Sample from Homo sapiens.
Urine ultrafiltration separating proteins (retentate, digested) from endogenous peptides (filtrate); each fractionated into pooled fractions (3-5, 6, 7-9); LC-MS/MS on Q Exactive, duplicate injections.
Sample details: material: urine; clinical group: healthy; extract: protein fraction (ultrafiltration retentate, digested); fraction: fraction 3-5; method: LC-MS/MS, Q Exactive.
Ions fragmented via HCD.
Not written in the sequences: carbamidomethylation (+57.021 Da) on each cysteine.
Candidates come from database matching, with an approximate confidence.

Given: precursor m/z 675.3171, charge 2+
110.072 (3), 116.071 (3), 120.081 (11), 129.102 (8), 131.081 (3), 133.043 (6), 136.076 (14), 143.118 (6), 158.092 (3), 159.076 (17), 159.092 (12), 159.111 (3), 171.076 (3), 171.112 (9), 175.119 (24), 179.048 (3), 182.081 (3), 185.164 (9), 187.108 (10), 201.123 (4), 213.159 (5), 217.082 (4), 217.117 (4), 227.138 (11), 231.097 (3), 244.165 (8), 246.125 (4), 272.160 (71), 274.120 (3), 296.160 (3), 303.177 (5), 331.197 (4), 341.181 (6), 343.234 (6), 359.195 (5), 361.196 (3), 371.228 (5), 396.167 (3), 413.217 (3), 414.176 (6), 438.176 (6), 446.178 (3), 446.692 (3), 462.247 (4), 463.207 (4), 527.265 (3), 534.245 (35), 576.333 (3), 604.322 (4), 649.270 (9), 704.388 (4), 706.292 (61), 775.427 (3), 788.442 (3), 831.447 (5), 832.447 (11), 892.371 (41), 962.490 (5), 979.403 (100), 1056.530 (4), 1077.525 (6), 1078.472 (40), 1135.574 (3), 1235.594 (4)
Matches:
1. TGIVSWGDACGAR (0.99)
PTMs: only the fixed ones | Calculated mass: 1348.6194 Da | Protein: Prostasin (PRSS8, Q16651) | Location: 253-265 | Residues whose order the peaks leave open: T1-G2, G11-A12
Assigned peaks: a2 131.081; C(cam) immonium 133.043; int(GI-CO) 143.118; y1-NH3 158.092; b2 159.076; W immonium 159.092; int(VS-CO) 159.111; int(GI) 171.112; y1 175.119; int(IV-CO) 185.164; int(VS) 187.108; int(IV) 213.159; a3 244.165; int(SW-CO) 246.125; b3 272.160; int(SW) 274.120; y3 303.177; a4 343.234; b4 371.228; y8-NH3++ 438.176; y4-NH3 446.178; y8++ 446.692; y4 463.207; y5 534.245; y6 649.270; y7 706.292; y8 892.371; y9 979.403; y10 1078.472